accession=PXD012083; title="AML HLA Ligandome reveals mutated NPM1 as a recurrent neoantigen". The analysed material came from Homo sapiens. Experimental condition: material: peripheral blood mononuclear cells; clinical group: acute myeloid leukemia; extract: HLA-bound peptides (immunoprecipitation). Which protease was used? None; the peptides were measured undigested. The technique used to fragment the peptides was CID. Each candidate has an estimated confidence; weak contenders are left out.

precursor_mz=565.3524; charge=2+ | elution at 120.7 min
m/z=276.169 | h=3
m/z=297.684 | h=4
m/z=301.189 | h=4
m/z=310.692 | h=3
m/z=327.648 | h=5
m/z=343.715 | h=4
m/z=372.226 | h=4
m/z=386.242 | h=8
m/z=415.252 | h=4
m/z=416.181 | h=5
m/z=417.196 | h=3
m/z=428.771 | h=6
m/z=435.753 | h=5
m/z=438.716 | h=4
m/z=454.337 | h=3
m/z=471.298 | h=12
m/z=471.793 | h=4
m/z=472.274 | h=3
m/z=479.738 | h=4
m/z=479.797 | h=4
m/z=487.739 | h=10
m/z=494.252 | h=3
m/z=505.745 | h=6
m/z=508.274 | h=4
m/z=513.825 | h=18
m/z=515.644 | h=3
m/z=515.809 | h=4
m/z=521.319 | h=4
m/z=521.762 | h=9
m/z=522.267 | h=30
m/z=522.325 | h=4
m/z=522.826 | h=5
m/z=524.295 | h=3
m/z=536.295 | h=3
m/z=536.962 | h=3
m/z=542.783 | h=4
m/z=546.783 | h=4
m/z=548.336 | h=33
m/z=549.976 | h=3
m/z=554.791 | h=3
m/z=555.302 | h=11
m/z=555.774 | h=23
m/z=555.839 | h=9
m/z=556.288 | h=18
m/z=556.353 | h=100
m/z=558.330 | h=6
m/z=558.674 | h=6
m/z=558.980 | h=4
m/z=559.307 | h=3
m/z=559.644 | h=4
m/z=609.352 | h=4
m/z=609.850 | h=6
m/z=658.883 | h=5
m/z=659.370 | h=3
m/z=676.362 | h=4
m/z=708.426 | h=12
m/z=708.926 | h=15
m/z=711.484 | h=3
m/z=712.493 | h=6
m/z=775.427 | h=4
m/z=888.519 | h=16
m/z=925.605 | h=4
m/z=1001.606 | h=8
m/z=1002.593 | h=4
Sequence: KILVKTLEW
ID confidence: likely, 75%
Other contenders: KLLVRLSDSV (long shot, 20%)
Another sequence also explains some of the peaks.
Fragment matches (best match): 676.362 = y5, 775.427 = y6, 888.519 = y7, 1001.606 = y8, 454.337 = b4, 925.605 = b8, 435.753 = y7-H2O^2, 556.353 = p-H2O^2, 472.274 = int KTLE